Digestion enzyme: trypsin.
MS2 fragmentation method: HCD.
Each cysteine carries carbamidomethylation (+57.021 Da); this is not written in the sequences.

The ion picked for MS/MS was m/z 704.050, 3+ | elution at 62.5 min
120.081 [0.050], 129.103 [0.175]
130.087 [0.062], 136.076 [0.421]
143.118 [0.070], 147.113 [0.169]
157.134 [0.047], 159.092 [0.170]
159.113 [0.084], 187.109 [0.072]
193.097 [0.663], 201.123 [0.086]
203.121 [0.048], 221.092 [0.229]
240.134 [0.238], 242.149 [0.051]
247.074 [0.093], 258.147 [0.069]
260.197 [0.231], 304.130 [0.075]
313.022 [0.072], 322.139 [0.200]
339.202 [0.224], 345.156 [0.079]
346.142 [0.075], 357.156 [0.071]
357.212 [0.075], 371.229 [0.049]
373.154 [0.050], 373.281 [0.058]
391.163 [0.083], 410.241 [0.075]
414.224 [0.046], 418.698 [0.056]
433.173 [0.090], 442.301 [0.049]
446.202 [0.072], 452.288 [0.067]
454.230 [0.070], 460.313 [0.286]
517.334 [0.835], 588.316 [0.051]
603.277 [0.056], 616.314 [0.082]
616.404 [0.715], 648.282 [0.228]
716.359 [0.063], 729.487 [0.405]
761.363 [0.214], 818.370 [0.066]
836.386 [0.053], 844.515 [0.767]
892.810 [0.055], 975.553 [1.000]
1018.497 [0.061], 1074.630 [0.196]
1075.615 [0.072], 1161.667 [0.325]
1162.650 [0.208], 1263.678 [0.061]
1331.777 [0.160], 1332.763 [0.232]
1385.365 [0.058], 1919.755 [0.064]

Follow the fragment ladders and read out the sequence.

The 3+ precursor ion, m/z 704.050, has neutral mass 2109.128 Da.

y series read C-terminus first; origin at water plus a proton (19.018):
y1 147.113: +128.095 = K
y2 260.197: +113.084 = L/I
y3 373.281: +113.084 = L/I
y4 460.313: +87.032 = S
y5 517.334: +57.021 = G
y6 616.404: +99.070 = V
y7 729.487: +113.083 = L/I
y8 844.515: +115.028 = D
y9 975.553: +131.038 = M
y10 1074.630: +99.077 = V
y11 1161.667: +87.037 = S
From the last y ion to the whole peptide (MH+): 948.47 = a gap of unknown composition

b series from the N-terminal end, starting value H+ (1.007):
b2 221.092: +220.085 = perhaps G + Y (order unknown)
b3 322.139: +101.047 = T
b 836.386: +514.247 = a gap of unknown composition

Across the two ladders, b 836.386 to the complement of y 1161.667: 113.09 = L/I

The steps fix <220.085>T<514.247>LSVMDLVGSLLK, where a mass stands for residues that they leave open. I and L are not distinguished.

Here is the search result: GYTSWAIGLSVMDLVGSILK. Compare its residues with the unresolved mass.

GY weighs 220.085, for the gap of 220.085.
SWAIG weighs 514.254, for the gap of 514.247.
Peptide mass: 2109.118 Da (calculated).

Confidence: 99%
Fragment ions: y1-H2O = 129.103; y1-NH3 = 130.087; imm. Y = 136.076; y1 = 147.113; imm. W = 159.092; int. SV-CO = 159.113; int. SV = 187.109; a2 = 193.097; int. LS = 201.123; b2 = 221.092; int. GLS-H2O = 240.134; int. AIG = 242.149; int. MD = 247.074; int. GLS = 258.147; y2 = 260.197; b3-H2O = 304.130; b3 = 322.139; int. SWA = 345.156; int. VMD = 346.142; int. GLSV = 357.212; int. IGLS = 371.229; y3 = 373.281; b4-H2O = 391.163; int. SVMD = 433.173; y4-H2O = 442.301; int. TSWA = 446.202; y4 = 460.313; y5 = 517.334; y6 = 616.404; b6-H2O = 648.282; y7 = 729.487; b7-H2O = 761.363; b8 = 836.386; y8 = 844.515; y9 = 975.553; b10-H2O = 1018.497; y10 = 1074.630; y11 = 1161.667